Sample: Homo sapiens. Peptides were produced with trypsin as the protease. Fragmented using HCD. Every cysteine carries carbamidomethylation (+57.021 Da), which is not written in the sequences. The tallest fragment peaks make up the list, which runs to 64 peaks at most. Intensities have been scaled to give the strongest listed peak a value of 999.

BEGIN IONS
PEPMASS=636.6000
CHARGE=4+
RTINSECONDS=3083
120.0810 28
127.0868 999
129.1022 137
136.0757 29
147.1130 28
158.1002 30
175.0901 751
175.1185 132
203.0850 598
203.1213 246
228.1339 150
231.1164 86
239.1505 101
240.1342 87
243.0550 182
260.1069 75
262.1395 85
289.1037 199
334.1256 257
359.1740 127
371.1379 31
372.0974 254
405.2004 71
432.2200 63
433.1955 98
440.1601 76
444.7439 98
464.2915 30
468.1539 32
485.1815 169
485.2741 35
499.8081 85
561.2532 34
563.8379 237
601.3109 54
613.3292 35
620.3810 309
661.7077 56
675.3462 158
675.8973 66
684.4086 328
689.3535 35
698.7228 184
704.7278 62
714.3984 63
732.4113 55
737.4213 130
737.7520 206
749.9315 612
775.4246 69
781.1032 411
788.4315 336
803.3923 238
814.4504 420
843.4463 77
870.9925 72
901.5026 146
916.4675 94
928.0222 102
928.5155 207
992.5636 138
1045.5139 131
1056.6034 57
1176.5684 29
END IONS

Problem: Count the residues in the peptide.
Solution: Its length is 21 residues.

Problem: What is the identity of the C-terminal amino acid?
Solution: The residue is arginine (R).

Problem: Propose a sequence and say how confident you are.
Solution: AMMVQKNIEMQLQAIRIIQER
Certainty: 0.90

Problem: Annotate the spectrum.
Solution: {"175.0901": "a2", "175.1185": "y1", "203.0850": "b2", "203.1213": "int(MV-CO)", "228.1339": "int(VQ)", "231.1164": "int(MV)", "260.1069": "int(MQ)", "334.1256": "b3", "359.1740": "int(MVQ)", "405.2004": "a4", "432.2200": "y3", "433.1955": "b4", "464.2915": "y7 2+", "485.2741": "int(KNIE)", "499.8081": "y8 2+", "561.2532": "b5", "563.8379": "y9 2+", "620.3810": "y10 2+", "661.7077": "y16 3+", "675.8973": "y11-NH3 2+", "684.4086": "y11 2+", "689.3535": "b6", "704.7278": "b18 3+", "737.4213": "y18 3+", "737.7520": "y18 3+ isotope", "749.9315": "y12 2+", "781.1032": "y19 3+", "803.3923": "b7", "814.4504": "y13 2+", "870.9925": "y14 2+", "916.4675": "b8", "928.0222": "y15 2+", "928.5155": "y15 2+ isotope", "1045.5139": "b9", "1176.5684": "b10"}

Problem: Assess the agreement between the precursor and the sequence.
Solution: The m/z calculates to 636.5959, so the error is +6.4 ppm.

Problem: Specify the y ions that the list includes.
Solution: y1, y3, y7, y8, y9, y10, y11, y12, y13, y14, y15, y16, y18 and y19.

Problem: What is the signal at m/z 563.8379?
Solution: The ion observed at m/z 563.8379 is y9 2+. It represents the last 9 residues (QAIRIIQER), charge 2+.